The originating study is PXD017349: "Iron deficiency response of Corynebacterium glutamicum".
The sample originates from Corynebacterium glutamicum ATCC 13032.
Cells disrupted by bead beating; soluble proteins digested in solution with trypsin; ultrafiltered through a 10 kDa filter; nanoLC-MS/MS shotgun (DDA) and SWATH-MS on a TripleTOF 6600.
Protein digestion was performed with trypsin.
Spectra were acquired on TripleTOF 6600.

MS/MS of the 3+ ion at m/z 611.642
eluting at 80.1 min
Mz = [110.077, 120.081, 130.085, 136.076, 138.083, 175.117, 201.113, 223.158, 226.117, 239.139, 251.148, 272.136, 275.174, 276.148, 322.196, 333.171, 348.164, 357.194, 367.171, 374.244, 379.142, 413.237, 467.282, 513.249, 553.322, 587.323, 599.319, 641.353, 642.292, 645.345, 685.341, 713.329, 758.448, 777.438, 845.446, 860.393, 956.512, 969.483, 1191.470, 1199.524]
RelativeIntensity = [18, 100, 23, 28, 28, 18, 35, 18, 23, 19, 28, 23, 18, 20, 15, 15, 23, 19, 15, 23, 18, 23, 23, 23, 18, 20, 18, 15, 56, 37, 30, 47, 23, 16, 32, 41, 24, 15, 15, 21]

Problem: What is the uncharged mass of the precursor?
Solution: 1831.904 Da, found by subtracting 1.00728 from the m/z and multiplying the difference by 3.

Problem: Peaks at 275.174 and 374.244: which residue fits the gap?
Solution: The residue matching the gap of 99.070 is valine (V), residue mass 99.068.

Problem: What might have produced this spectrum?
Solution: HLDFEAFQSIAAEVGAK
Assignment confidence: 0.99

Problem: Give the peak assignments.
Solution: {"imm(F)": 120.08, "b5": 642.29, "b6": 713.33, "b7": 860.39, "y7": 645.35, "b2": 251.15, "y10-NH3": 956.51, "y8": 758.45, "y1-NH3": 130.09, "b3-H2O": 348.16, "y4": 374.24, "b4": 513.25, "y12-H2O 2+": 587.32, "a2": 223.16, "y3": 275.17}